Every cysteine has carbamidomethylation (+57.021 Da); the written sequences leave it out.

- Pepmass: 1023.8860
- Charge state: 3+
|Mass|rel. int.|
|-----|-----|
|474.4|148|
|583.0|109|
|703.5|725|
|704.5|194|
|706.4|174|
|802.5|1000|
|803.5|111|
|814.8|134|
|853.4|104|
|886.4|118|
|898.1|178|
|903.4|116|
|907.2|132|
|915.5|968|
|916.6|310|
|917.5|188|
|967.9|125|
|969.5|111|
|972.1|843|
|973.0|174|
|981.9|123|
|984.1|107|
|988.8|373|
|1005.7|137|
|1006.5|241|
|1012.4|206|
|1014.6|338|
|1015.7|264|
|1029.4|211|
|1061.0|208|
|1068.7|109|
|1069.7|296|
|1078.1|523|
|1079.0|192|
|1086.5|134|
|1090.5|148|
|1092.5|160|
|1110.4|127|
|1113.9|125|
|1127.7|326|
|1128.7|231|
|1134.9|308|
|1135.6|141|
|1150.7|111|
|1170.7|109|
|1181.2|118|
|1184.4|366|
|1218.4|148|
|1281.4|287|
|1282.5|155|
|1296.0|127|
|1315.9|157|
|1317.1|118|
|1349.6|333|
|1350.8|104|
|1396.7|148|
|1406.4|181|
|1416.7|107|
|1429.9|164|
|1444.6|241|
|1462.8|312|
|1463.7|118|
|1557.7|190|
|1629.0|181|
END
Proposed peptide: FEDSQVFSELVYLASNLLVLVNDTIIK (firm, 99%)
Mods: none
Formula: C142H225N31O44
Theoretical neutral mass: 3068.6322 Da
Intensity explained: 57%
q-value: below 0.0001
Organism: Magallana gigas
Order taken from the database: F1-V6, S8-V11, S15-L17, N22-D23, I25-K27
Annotated peaks:
m/z 474.4: y4+
m/z 703.5: y6+
m/z 704.5: y6+ isotope
m/z 706.4: b6+
m/z 802.5: y7+
m/z 803.5: y7+ isotope
m/z 814.8: b14++
m/z 853.4: b7+
m/z 915.5: y8+
m/z 916.6: y8+ isotope
m/z 972.1: b17++
m/z 1014.6: y9+
m/z 1015.7: y9+ isotope
m/z 1078.1: b19++
m/z 1127.7: y10+
m/z 1128.7: y10+ isotope
m/z 1134.9: b20++
m/z 1184.4: b21++
m/z 1281.4: b11+
m/z 1282.5: b11+ isotope
m/z 1349.6: b24++
m/z 1444.6: b12+
m/z 1557.7: b13+
m/z 1629.0: b14+

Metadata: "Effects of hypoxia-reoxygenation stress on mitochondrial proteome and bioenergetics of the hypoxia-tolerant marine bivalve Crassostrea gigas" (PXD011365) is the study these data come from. This one is from Magallana gigas. Conditions of this sample: material: gill mitochondria; extract: phosphoprotein-enriched mitochondrial proteins. The peptides result from digestion with trypsin. Expect fragment mass errors of up to 0.5 m/z.